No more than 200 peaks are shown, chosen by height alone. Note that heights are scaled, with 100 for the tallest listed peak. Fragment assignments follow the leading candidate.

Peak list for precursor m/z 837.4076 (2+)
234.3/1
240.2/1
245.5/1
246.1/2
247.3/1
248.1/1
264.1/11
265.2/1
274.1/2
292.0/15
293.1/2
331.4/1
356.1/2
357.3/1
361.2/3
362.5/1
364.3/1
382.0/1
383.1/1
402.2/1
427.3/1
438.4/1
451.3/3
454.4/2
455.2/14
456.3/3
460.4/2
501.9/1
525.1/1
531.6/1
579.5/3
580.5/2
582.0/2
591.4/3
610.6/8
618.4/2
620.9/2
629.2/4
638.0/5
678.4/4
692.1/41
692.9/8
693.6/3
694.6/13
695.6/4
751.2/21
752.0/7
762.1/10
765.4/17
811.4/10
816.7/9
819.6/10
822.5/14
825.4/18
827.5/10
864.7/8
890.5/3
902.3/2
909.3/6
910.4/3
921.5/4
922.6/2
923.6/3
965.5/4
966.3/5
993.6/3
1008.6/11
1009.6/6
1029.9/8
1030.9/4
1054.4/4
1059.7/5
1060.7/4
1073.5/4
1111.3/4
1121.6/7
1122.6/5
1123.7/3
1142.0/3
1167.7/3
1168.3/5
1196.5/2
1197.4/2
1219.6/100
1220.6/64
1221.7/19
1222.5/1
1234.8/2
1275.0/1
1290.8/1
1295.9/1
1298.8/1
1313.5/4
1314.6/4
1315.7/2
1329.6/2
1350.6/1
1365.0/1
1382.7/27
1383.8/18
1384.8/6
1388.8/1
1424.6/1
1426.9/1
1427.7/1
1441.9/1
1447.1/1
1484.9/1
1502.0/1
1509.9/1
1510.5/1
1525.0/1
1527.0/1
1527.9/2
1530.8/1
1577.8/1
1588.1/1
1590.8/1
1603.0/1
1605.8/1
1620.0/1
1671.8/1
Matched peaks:
mz,ion
264.1,a2
274.1,b2-H2O
292.0,b2
361.2,y3
455.2,b3
456.3,b3 iso1
591.4,y5
610.6,y11++
678.4,y6
692.1,y12++
765.4,y7 or y13++
864.7,y8
909.3,b7
910.4,b7 iso1
993.6,y9
1219.6,y11
1220.6,y11 iso1
1313.5,b11
1314.6,b11 iso1
1382.7,y12
1383.8,y12 iso1
Interpretation: (+57.02)-SFYPEEVSSMVLTK (65%)
Neutral mass: 1672.801 Da

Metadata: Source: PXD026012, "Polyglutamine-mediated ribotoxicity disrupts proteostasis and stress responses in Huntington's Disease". Species in the dataset: Homo sapiens and Mus musculus. The sample: method: CID, ion trap MS/MS peak list (MaxQuant). Digested with trypsin. Expect fragment mass errors of up to 0.5 m/z.